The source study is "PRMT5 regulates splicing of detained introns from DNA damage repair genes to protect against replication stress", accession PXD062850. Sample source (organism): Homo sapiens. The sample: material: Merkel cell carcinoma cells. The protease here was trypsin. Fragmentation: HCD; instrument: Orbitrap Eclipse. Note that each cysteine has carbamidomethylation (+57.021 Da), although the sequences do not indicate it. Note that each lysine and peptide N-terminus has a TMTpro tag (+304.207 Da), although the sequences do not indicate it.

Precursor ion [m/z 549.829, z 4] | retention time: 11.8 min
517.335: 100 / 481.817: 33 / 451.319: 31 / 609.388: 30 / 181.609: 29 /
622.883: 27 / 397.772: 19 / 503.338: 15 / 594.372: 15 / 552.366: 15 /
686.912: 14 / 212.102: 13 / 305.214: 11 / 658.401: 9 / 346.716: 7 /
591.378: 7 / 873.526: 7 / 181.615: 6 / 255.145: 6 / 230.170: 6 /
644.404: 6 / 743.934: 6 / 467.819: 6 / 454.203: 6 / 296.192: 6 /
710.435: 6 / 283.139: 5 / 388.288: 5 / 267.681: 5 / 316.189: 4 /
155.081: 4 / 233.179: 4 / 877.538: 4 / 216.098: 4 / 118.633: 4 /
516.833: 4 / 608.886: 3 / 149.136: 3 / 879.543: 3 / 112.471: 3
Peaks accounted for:
ion	m/z
int. PG	155.081
int. PGG	212.102
int. NT	216.098
y2-H2O++	267.681
int. APGG	283.139
y3-H2O++	296.192
whole tag	305.214
y4-H2O++	346.716
b2++	397.772
y1+	451.319
int. PGGAGN	454.203
b4++	481.817
b5++	517.335
y2+	552.366
y3-H2O+	591.378
b7++	594.372
y3+	609.388
b8++	622.883
b9++	658.401
b10++	686.912
y4+	710.435
b11++	743.934
Match: GKPAAPGGAGNTGTK
How sure: very strong
Modified residues: only the fixed ones
Formula: C77[13C]21H165N21[15N]6O28
Theoretical neutral mass: 2195.2844 Da
Explained intensity: 76%
Taxon: Homo sapiens
Measured neutral mass: 2195.287 Da
Order not fixed by the main ion series: G1-K2, P3-A4, P6-G7